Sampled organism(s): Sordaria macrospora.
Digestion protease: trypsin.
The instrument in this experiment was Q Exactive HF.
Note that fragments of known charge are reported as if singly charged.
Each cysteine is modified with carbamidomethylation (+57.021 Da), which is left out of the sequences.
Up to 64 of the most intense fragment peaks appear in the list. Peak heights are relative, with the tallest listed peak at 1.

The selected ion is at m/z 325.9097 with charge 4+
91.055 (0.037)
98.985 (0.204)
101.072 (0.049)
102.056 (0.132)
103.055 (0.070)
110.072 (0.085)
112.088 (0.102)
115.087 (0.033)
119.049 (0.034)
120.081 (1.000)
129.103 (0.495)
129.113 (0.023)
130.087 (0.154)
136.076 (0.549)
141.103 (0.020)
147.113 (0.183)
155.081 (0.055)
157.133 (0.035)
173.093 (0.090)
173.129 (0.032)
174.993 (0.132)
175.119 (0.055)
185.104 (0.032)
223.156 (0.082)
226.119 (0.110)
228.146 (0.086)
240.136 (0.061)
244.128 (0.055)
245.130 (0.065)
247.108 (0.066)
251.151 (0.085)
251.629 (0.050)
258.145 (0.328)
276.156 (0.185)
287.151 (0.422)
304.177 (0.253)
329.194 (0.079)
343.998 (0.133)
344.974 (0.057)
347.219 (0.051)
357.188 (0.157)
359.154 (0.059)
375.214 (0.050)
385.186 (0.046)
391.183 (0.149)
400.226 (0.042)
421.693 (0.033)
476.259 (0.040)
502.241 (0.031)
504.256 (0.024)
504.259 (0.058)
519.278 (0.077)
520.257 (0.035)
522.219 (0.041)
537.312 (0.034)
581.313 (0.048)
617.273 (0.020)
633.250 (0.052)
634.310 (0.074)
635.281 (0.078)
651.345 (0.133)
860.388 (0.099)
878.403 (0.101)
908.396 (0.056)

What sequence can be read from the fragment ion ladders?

The precursor appears at m/z 325.9097 with charge 4+; its neutral mass is 1299.610 Da.

y-ion ladder, read starting at the C-terminus, from H2O plus a proton (19.018):
y1 147.113: +128.095 = K
y2 276.156: +129.043 = E
y3 391.183: +115.027 = D
y4 519.278: +128.095 = K
y5 634.310: +115.032 = D
MH+ minus the last y ion: 666.31 = an open gap

b ladder as read from the N-terminus, with a proton (1.007) as the base:
b2 304.177: +303.170 = tentatively F + R, order unknown
b3 375.214: +71.037 = A
b4 504.256: +129.042 = E

b 504.256 plus y 634.310 differs from the neutral mass plus two protons by 163.06 = Y

Partial sequence: [303.170 Da]AEYDKDEK.

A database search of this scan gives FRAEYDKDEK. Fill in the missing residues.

303.170 = FR (calculated 303.170)
Total: 1299.610 Da calculated, 1299.610 Da from the precursor.

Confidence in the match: 99%
Peak assignments:
y_1+ +K: 147.113
y_2+ +E: 276.156
y_3+ +D: 391.183
y_4+ +K: 519.278
y_5+ +D: 634.310
y_9+++: 385.186
b_2+ +FR: 304.177
b_3+ +A: 375.214
b_4+ +E: 504.256
y_1-H2O+: 129.103
y_1-NH3+: 130.087
y_2-H2O+: 258.145
y_4-NH3++: 251.629
y_5-NH3+: 617.273
y_7-H2O+: 908.396
b_2-NH3+: 287.151
a_3+: 347.219
a_4+: 476.259
internal-RA: 228.146
internal-DK: 244.128
internal-RAE: 357.188
internal-DKD: 359.154
internal-YDKD: 522.219
imm(E): 102.056
imm(R-NH3): 112.088
imm(F): 120.081
imm(R): 129.113
imm(Y): 136.076